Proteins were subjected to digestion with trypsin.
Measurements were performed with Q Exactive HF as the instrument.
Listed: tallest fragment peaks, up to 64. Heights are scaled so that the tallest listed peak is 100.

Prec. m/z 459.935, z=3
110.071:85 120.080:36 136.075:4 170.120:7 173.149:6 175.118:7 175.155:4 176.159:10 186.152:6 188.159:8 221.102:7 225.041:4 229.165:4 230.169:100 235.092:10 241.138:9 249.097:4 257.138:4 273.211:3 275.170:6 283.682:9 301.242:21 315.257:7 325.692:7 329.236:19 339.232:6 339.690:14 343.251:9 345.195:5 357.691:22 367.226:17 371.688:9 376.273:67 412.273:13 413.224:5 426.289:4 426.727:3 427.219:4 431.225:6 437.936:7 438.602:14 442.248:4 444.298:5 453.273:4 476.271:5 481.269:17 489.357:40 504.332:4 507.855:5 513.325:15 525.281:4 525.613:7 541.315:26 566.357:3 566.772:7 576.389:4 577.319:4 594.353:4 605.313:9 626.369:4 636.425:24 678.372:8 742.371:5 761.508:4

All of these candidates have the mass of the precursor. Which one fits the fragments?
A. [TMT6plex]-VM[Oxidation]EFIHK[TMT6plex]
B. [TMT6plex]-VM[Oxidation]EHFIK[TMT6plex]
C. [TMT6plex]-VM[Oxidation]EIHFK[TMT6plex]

B; [TMT6plex]-VM[Oxidation]EHFIK[TMT6plex].

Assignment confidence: 99%
Peaks accounted for: {"imm H": 110.071, "imm F": 120.080, "tag ion": 230.169, "a1": 301.242, "b1": 329.236, "b4^2": 371.688, "y1": 376.273, "b2-64": 412.273, "prec-64^3": 438.602, "b2": 476.271, "y2": 489.357, "y6^2": 525.281, "b3-64": 541.315, "a3": 577.319, "b3": 605.313, "y3": 636.425, "b4-64": 678.372, "b4": 742.371}